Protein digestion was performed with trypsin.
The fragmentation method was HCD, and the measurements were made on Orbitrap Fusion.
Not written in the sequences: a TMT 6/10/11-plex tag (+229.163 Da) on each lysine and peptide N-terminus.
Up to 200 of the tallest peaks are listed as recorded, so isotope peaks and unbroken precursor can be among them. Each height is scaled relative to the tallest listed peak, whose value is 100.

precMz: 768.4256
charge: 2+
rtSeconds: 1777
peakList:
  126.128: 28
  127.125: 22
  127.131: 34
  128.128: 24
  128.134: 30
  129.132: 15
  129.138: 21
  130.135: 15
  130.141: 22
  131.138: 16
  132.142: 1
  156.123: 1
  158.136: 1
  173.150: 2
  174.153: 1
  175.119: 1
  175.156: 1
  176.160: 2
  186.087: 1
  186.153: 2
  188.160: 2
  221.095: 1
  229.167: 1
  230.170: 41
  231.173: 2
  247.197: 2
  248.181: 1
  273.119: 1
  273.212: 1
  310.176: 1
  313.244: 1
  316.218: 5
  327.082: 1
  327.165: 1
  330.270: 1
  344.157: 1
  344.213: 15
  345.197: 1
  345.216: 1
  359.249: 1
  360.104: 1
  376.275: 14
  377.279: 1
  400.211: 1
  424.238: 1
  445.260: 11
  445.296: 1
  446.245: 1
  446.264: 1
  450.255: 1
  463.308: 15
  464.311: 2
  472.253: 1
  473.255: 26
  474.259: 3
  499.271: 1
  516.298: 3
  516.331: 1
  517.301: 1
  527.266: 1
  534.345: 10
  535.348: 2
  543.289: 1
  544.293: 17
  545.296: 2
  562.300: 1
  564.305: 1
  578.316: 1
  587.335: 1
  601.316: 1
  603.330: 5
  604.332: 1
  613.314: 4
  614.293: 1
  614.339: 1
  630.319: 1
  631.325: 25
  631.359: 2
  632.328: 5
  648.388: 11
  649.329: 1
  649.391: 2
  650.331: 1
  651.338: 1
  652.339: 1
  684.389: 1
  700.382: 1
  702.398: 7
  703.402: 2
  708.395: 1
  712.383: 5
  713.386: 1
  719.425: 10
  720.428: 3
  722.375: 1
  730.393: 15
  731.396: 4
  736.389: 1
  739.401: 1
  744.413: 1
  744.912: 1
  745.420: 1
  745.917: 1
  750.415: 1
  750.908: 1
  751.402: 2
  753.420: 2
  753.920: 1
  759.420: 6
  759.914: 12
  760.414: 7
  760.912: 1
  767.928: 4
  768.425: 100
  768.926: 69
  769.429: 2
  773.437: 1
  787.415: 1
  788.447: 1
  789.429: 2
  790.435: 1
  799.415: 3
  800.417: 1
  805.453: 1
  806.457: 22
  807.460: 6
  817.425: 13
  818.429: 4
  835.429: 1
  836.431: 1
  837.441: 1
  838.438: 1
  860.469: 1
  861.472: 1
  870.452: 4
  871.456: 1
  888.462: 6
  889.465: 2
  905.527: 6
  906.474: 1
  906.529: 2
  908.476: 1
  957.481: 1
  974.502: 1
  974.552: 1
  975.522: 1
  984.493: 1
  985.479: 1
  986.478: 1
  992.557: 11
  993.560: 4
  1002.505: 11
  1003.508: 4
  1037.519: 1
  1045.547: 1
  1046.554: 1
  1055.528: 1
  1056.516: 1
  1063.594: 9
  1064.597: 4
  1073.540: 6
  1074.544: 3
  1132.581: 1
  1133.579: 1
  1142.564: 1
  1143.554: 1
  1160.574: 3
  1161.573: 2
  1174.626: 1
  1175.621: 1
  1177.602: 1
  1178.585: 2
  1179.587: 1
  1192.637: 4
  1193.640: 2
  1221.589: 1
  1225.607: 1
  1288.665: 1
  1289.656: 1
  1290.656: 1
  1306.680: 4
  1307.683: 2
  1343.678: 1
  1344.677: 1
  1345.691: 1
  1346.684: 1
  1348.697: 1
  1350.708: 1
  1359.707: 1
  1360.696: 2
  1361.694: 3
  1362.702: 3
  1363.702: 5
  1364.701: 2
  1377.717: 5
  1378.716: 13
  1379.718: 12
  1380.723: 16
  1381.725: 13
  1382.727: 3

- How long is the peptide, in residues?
  The peptide is 11 residues long.

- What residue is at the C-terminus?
  K, that is, lysine.

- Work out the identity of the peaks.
  126.128 tag reporter, 127.125 tag reporter, 127.131 tag reporter, 128.128 tag reporter, 128.134 tag reporter, 129.132 tag reporter, 129.138 tag reporter, 130.135 tag reporter, 130.141 tag reporter, 131.138 tag reporter, 132.142 tag reporter 13C, 186.087 internal AN, 230.170 whole tag, 231.173 whole tag 13C, 273.119 internal SAN, 316.218 a1, 344.157 internal SANA, 344.213 b1, 345.216 b1 13C, 359.249 y1-17, 376.275 y1, 377.279 y1 13C, 445.260 a2, 445.296 y2-18, 446.264 a2 13C, 463.308 y2, 464.311 y2 13C, 473.255 b2, 474.259 b2 13C, 516.298 a3, 516.331 y3-18, 517.301 a3 13C, 527.266 b3-17, 534.345 y3, 535.348 y3 13C, 544.293 b3, 545.296 b3 13C, 603.330 a4, 604.332 a4 13C, 613.314 b4-18, 614.293 b4-17, 631.325 b4, 631.359 y4-17, 632.328 b4 13C, 648.388 y4, 649.391 y4 13C, 702.398 y5-17, 703.402 y5-17 13C, 712.383 b5-18, 713.386 b5-18 13C, 719.425 y5, 720.428 y5 13C, 730.393 b5, 731.396 b5 13C, 759.420 parent-18^2+, 759.914 parent-17^2+, 760.414 parent-17^2+ 13C, 760.912 parent-17^2+ 13C2, 768.425 parent^2+, 768.926 parent^2+ 13C, 769.429 parent^2+ 13C2, 788.447 y6-18, 789.429 y6-17, 790.435 y6-17 13C, 799.415 b6-18, 800.417 b6-18 13C, 806.457 y6, 807.460 y6 13C, 817.425 b6, 818.429 b6 13C, 860.469 a7, 861.472 a7 13C, 870.452 b7-18, 871.456 b7-18 13C, 888.462 b7, 889.465 b7 13C, 905.527 y7, 906.529 y7 13C, 974.552 y8-18, 975.522 y8-17, 984.493 b8-18, 985.479 b8-17, 986.478 b8-17 13C, 992.557 y8, 993.560 y8 13C, 1002.505 b8, 1003.508 b8 13C, 1045.547 a9, 1046.554 a9 13C, 1055.528 b9-18, 1056.516 b9-17, 1063.594 y9, 1064.597 y9 13C, 1073.540 b9, 1074.544 b9 13C, 1132.581 a10, 1133.579 a10 13C, 1142.564 b10-18, 1160.574 b10, 1161.573 b10 13C, 1174.626 y10-18, 1175.621 y10-18 13C, 1192.637 y10, 1193.640 y10 13C

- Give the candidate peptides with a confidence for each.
  NEASVSANASK, 99%

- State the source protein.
  Glycylpeptide N-tetradecanoyltransferase (Nmt, O61613), residues 60 to 70.